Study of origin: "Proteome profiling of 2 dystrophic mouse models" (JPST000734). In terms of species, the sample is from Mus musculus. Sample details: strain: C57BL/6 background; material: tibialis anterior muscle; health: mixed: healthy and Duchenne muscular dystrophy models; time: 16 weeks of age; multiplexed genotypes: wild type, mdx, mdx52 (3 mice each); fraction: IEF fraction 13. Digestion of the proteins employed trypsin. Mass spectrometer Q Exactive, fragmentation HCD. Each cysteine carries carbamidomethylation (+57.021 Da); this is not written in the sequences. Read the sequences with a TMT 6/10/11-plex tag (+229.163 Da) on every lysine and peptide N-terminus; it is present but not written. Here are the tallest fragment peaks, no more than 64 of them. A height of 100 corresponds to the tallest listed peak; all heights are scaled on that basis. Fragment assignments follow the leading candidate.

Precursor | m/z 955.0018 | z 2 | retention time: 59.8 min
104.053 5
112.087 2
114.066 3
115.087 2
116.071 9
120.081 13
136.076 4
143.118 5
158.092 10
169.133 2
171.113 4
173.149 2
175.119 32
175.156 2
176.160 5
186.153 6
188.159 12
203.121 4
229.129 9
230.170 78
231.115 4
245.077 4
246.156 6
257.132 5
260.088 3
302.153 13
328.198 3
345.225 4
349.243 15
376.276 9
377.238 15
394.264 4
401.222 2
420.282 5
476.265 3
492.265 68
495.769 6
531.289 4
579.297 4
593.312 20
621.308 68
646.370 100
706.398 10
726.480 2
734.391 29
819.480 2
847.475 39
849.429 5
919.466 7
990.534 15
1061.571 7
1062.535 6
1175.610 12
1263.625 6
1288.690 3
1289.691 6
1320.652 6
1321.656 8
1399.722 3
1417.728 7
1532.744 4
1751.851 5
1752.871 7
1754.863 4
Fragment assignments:
- y1+ +R, 175.119
- y2+ +A, 246.156
- y3+ +V, 345.225
- y4+ +M, 476.265
- y6+ +GI, 646.370
- y9+ +ASD, 919.466
- y11+ +LE(+14.02), 1175.610
- y12+ +I, 1288.690
- y13+ +E, 1417.728
- b1+ +F, 377.238
- b2+ +D, 492.265
- b3+ +E, 621.308
- b4+ +I, 734.391
- b5+ +L, 847.475
- b6+ +E(+14.02), 990.534
- b7+ +A, 1061.571
- b9+ +SD, 1263.625
- b10+ +G, 1320.652
- y1-NH3+, 158.092
- y2-NH3+, 229.129
- y3-NH3+, 328.198
- y11-H2O++, 579.297
- y13-H2O+, 1399.722
- a1+, 349.243
- a3+, 593.312
- a4+, 706.398
- a5+, 819.480
- internal GI-CO, 143.118
- internal GI, 171.113
- internal MV-CO, 203.121
- internal MV, 231.115
- internal DE, 245.077
- internal SDG, 260.088
- internal GIM, 302.153
- internal GIMV, 401.222
- imm(M), 104.053
- imm(R-NH3), 112.087
- imm(F), 120.081
- cleaved tag, 230.170
- b10+ M+1, 1321.656
Shortlist:
  FDEILE(+14.02)ASDGIMVAR (90%)
Intensity explained: 85%
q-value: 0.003
Protein match: Pyruvate kinase PKM (Pkm, P52480)
Protein positions: 280-294
Organism: Mus musculus
Precursor neutral mass: 1907.989 Da